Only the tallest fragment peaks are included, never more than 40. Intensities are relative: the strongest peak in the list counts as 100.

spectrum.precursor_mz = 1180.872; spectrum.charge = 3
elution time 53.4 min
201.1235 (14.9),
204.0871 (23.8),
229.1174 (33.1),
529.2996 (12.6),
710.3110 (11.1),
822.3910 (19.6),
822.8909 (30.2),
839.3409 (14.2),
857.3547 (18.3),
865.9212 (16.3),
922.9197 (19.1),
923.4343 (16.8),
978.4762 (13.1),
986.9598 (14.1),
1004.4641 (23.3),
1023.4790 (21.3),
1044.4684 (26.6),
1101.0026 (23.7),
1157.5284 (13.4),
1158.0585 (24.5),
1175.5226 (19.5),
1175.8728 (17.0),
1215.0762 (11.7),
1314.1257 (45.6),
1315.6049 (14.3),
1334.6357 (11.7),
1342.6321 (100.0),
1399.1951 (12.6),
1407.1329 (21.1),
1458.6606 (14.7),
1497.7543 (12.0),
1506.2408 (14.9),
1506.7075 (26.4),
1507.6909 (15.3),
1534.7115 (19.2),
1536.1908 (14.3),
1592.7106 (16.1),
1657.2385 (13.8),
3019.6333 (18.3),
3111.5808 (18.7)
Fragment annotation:
| m/z | ion |
|---|---|
| 201.1235 | a2 |
| 229.1174 | b2 |
| 529.2996 | y5 |
| 710.3110 | b7-18 |
| 822.3910 | y14(2+) |
| 822.8909 | y14(2+) 13C |
| 839.3409 | b8-18 |
| 857.3547 | b8 |
| 865.9212 | y15(2+) |
| 922.9197 | y16(2+) |
| 986.9598 | y17(2+) |
| 1044.4684 | y18(2+) |
| 1101.0026 | y19(2+) |
| 1215.0762 | y21(2+) |
| 1314.1257 | y23(2+) |
| 1342.6321 | y24(2+) |
| 1407.1329 | y25(2+) |
| 1534.7115 | y28(2+) |
Proposed peptide: VEEDGPTEGPTDILDQNSPQC[+57.0215]EDREISPVGEK [highly likely]
PTMs: carbamidomethylation on C21; Chemical formula: C145H230N40O61S; Monoisotopic mass: 3539.5846 Da; Explained intensity: 55%; Species: Mus musculus; Neutral mass: 3539.594 Da; Stretches of unproven order: V1-E2, E3-D4, G5-T7, P10-T11, D12-I13, P19-S27, P28-K32

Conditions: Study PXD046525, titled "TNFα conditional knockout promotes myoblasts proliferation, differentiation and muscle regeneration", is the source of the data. Material from Mus musculus was analysed. Enzyme: trypsin. Data were collected with HCD fragmentation on Orbitrap Exploris 480.